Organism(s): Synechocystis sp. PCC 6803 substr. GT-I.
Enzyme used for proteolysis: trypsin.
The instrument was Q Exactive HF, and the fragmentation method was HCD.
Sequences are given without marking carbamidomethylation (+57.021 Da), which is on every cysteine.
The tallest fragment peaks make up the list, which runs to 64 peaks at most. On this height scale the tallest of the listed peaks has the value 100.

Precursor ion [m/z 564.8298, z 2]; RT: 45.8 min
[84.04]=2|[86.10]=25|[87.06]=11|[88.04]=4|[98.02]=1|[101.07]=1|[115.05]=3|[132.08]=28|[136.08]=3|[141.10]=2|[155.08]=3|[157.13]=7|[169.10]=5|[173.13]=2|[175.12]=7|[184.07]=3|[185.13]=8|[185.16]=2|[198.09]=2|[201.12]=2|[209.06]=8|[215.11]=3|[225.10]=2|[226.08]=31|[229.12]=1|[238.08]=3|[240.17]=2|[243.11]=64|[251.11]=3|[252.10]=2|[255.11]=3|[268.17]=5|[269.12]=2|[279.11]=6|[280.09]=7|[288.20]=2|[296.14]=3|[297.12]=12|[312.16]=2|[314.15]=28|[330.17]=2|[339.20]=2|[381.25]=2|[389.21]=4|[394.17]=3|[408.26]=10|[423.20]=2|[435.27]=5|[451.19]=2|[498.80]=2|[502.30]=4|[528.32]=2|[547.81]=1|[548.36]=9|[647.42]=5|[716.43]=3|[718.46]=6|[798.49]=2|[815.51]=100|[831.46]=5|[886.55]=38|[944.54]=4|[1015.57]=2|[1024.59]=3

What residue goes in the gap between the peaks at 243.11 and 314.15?
With a residue mass of 71.04, alanine (A) matches the gap of 71.04.

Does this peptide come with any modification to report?
No, none to report.

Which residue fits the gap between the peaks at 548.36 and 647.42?
gap=99.06; residue=valine (V); residue mass=99.07

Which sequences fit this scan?
NQAPAVIFLR 0.99

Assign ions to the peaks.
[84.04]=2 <imm. Q-NH3>|[86.10]=25 <imm. L/I>|[87.06]=11 <a1>|[88.04]=4 <?>|[98.02]=1 <?>|[101.07]=1 <imm. Q>|[115.05]=3 <?>|[132.08]=28 <?>|[136.08]=3 <?>|[141.10]=2 <AP-CO internal>|[155.08]=3 <?>|[157.13]=7 <?>|[169.10]=5 <AP internal>|[173.13]=2 <?>|[175.12]=7 <y1>|[184.07]=3 <?>|[185.13]=8 <?>|[185.16]=2 <?>|[198.09]=2 <?>|[201.12]=2 <?>|[209.06]=8 <?>|[215.11]=3 <a2>|[225.10]=2 <b2-H2O>|[226.08]=31 <b2-NH3>|[229.12]=1 <?>|[238.08]=3 <?>|[240.17]=2 <?>|[243.11]=64 <b2>|[251.11]=3 <?>|[252.10]=2 <?>|[255.11]=3 <?>|[268.17]=5 <PAV internal>|[269.12]=2 <?>|[279.11]=6 <?>|[280.09]=7 <?>|[288.20]=2 <y2>|[296.14]=3 <b3-H2O>|[297.12]=12 <b3-NH3>|[312.16]=2 <?>|[314.15]=28 <b3>|[330.17]=2 <?>|[339.20]=2 <APAV internal>|[381.25]=2 <PAVI internal>|[389.21]=4 <?>|[394.17]=3 <b4-NH3>|[408.26]=10 <y7²⁺>|[423.20]=2 <?>|[435.27]=5 <y3>|[451.19]=2 <?>|[498.80]=2 <?>|[502.30]=4 <?>|[528.32]=2 <PAVIF internal>|[547.81]=1 <?>|[548.36]=9 <y4>|[647.42]=5 <y5>|[716.43]=3 <?>|[718.46]=6 <y6>|[798.49]=2 <y7-NH3>|[815.51]=100 <y7>|[831.46]=5 <?>|[886.55]=38 <y8>|[944.54]=4 <?>|[1015.57]=2 <?>|[1024.59]=3 <?>